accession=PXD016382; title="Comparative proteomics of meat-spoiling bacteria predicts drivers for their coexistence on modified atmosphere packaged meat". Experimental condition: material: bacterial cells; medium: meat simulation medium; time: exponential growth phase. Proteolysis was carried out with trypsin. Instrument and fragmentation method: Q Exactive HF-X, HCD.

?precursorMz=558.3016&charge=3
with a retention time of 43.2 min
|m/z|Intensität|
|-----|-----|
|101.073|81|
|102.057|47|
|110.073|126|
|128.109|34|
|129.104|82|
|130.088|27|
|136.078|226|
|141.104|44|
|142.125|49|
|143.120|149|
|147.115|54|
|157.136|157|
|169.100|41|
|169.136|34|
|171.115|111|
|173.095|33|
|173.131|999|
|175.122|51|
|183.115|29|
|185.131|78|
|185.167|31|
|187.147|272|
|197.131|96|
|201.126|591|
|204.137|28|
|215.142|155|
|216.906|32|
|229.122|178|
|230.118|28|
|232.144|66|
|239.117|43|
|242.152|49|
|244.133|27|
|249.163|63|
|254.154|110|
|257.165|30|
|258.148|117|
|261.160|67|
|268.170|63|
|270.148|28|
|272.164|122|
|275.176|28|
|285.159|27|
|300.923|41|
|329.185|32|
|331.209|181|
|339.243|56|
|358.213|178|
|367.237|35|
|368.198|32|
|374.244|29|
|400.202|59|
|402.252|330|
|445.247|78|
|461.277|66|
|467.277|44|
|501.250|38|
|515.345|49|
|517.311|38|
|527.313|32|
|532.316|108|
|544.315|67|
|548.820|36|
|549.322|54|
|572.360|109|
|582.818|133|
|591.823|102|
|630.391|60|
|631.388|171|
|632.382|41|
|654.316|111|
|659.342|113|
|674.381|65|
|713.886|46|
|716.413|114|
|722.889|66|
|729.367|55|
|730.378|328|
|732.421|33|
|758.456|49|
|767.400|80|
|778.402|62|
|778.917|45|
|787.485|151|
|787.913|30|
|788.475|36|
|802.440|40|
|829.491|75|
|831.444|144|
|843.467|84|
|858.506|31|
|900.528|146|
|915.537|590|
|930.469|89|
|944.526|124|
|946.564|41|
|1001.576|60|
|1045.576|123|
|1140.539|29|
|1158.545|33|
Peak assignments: 175.122 -> y1; 232.144 -> y2; 331.209 -> y3; 402.252 -> y4; 572.360 -> y6; 716.413 -> y8; 831.444 -> y9; 944.526 -> y10; 1045.576 -> y11; 591.823 -> y12^2; 722.889 -> y14^2; 229.122 -> b2; 729.367 -> b6; 1158.545 -> b11; 582.818 -> y12-H2O^2; 713.886 -> y14-H2O^2; 778.402 -> y15-H2O^2; 1140.539 -> b11-H2O; 201.126 -> a2; 242.152 -> internal-GLA; 258.148 -> internal-SGL; 329.185 -> internal-SGLA; 400.202 -> internal-YVH; 501.250 -> internal-YVHT; 102.057 -> E immonium; 110.073 -> H immonium; 136.078 -> Y immonium
Likeliest peptide: VEYVHTIN[+0.9840]GSGLAVGR - 99%
Modifications: deamidation on N8; Molecular formula: C73H117N21O24; Monoisotopic mass: 1671.8580 Da; Error: +14.9 ppm; Bonds covered: 12 of 15; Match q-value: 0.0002; From protein: Serine--tRNA ligase (serS, A0A1D2L135); Measured neutral mass: 1671.883 Da; Stretches of unproven order: V1-E2, Y3-V4, G9-S10